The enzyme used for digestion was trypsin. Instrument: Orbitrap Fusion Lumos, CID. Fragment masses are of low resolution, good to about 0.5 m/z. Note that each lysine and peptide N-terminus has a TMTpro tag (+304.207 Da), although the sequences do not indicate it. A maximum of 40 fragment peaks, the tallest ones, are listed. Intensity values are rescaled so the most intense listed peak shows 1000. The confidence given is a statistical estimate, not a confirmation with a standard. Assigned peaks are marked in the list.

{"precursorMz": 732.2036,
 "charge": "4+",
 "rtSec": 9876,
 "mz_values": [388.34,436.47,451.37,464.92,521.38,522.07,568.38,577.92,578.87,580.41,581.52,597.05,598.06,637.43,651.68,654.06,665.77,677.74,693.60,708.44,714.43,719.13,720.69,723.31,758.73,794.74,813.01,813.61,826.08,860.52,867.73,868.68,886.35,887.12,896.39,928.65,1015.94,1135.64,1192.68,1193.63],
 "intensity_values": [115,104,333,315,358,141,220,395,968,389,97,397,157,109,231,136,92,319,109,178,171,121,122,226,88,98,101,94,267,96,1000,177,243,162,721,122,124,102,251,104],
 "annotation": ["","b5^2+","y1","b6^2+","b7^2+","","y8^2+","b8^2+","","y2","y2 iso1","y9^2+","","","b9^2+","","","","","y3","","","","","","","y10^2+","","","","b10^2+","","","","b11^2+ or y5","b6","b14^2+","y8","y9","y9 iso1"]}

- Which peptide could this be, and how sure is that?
  LLNILGLIFKGPAASTQEK (0.99)

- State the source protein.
  Condensin complex subunit 1 (NCAPD2, Q15021), residues 562 to 580.

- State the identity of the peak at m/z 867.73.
  Ion: b10^2+. m/z: 867.73. Corresponds to the first 10 residues (LLNILGLIFK), charge 2+.

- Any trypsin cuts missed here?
  The number of missed sites is 1: after K10.

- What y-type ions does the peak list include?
  y1, y2, y3, y8, y9 and y10.